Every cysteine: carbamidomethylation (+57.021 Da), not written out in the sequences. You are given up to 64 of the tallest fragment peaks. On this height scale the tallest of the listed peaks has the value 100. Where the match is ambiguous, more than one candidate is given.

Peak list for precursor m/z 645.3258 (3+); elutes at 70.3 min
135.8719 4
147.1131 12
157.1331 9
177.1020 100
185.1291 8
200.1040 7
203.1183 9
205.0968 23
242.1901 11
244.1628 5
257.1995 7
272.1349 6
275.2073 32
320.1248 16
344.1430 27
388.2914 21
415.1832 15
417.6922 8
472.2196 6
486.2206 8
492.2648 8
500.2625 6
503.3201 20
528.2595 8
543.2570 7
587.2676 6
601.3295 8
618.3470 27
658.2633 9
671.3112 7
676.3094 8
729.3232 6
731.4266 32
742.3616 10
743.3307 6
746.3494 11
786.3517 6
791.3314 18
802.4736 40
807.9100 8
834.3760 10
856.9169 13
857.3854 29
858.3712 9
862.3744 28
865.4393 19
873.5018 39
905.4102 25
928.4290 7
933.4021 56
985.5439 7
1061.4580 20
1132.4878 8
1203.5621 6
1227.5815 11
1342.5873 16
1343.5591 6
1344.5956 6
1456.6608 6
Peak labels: y(1) +K = 147.1131, y(2) +K = 275.2073, y(3) +L = 388.2914, y(4) +D = 503.3201, y(5) +D = 618.3470, y(6) +L = 731.4266, y(7) +A = 802.4736, y(8) +A = 873.5018, y(15)²⁺ = 807.9100, y(16)²⁺ +D = 865.4393, b(2) +GF = 205.0968, b(3) +D = 320.1248, b(6) +AER = 676.3094, b(7) +D = 791.3314, b(8) +A = 862.3744, b(9) +A = 933.4021, b(10) +Q = 1061.4580, b(11) +A = 1132.4878, b(12) +A = 1203.5621, y(2)-H2O = 257.1995, y(5)-NH3 = 601.3295, y(16)-NH3²⁺ = 856.9169, a(2) = 177.1020, a(8) = 834.3760, a(9) = 905.4102, int AL-CO = 157.1331, int AL = 185.1291, int AQ = 200.1040, int RD = 272.1349, int LDD = 344.1430, int ALDD = 415.1832
Peptide: GFDAERDAAQAALDDLKK
Confidence: 0.99
PTMs: none; Molecular formula: C82H132N24O30; Theoretical neutral mass: 1932.9541 Da; Precursor error: +0.7 ppm; Intensity explained: 73%; Organism: Streptococcus pneumoniae

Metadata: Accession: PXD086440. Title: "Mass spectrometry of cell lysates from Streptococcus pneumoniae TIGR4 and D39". The study covers Streptococcus pneumoniae TIGR4 and Streptococcus pneumoniae D39. Peptides were generated by digestion with trypsin. Measured on Q Exactive HF.